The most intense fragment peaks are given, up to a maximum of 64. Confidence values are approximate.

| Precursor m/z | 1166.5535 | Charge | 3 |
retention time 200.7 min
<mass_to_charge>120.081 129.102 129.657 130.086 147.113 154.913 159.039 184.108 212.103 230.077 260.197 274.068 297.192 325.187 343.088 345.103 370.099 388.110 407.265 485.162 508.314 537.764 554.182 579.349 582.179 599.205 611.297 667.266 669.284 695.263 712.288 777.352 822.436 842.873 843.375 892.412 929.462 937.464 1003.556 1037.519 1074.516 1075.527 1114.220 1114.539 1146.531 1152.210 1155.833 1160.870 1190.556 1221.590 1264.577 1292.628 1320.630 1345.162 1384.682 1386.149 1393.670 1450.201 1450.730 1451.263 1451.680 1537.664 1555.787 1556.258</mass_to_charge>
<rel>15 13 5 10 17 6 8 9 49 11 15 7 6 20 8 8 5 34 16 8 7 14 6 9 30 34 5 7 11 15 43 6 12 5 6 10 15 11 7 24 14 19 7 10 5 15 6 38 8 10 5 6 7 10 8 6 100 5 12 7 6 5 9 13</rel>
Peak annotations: 120.081 -> immonium F, 129.102 -> y1-H2O, 130.086 -> y1-NH3, 147.113 -> y1, 159.039 -> b1, 184.108 -> NP-CO internal, 212.103 -> NP internal, 230.077 -> DN internal, 260.197 -> y2, 274.068 -> b2, 325.187 -> PNL internal, 370.099 -> b3-H2O, 388.110 -> b3, 407.265 -> y3, 485.162 -> b4, 508.314 -> y4, 537.764 -> y9²⁺, 579.349 -> y5, 582.179 -> b5-NH3, 599.205 -> b5, 611.297 -> y10²⁺, 695.263 -> b6-NH3, 712.288 -> b6, 777.352 -> y13²⁺, 822.436 -> y7, 842.873 -> y14²⁺, 843.375 -> y14²⁺ M+1, 892.412 -> y15²⁺, 937.464 -> y8, 1037.519 -> y27³⁺, 1074.516 -> y9, 1075.527 -> y28³⁺, 1160.870 -> parent-NH3³⁺, 1190.556 -> y20²⁺, 1221.590 -> y10, 1292.628 -> y11, 1345.162 -> y23²⁺, 1384.682 -> y24-H2O²⁺, 1393.670 -> y12, 1555.787 -> y27²⁺
Match: (+43.01)-DDNPNLPPLVRPEVDVMC(+57.02)TAFHDNEATFLK
Confidence in the match: 0.85
Runners-up: none of these 0.15
Calculated mass: 3496.6391 Da
Precursor error: -0.1 ppm
Explained intensity: 78%
Bond coverage: 22 of 29
Observed mass: 3496.639 Da

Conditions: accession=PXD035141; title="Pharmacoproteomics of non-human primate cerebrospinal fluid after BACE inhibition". The sample material stems from Macaca mulatta. Experimental condition: material: cerebrospinal fluid. The proteins were cleaved with trypsin. MS instrument: Q Exactive | fragmentation: HCD.